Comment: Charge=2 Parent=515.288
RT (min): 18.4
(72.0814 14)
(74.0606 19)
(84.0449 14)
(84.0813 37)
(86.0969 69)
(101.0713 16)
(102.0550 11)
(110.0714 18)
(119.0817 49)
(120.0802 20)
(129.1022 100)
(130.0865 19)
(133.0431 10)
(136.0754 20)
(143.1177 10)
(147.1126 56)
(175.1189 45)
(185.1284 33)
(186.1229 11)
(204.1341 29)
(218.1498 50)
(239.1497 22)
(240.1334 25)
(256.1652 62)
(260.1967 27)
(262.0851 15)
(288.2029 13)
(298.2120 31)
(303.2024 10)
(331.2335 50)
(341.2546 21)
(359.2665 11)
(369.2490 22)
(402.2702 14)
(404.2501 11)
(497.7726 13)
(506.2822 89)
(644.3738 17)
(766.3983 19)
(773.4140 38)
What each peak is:
175.1189: y1 +R
288.2029: y2 +L
644.3738: y5 +ENL
773.4140: y6 +E
239.1497: b2-18
240.1334: b2-17
101.0713: a1
506.2822: prec-18^2
84.0449: imm E-18
84.0813: imm K-17
86.0969: imm L/I
102.0550: imm E
Candidate: QKEENLLR
Match probability: 0.99
Matched intensity: 34%
Bonds covered: 4 of 7
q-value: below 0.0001
Precursor neutral mass: 1028.561 Da

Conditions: The biological material was derived from Nasonia vitripennis. Digestion protease: trypsin. These spectra were measured on Q Exactive HF.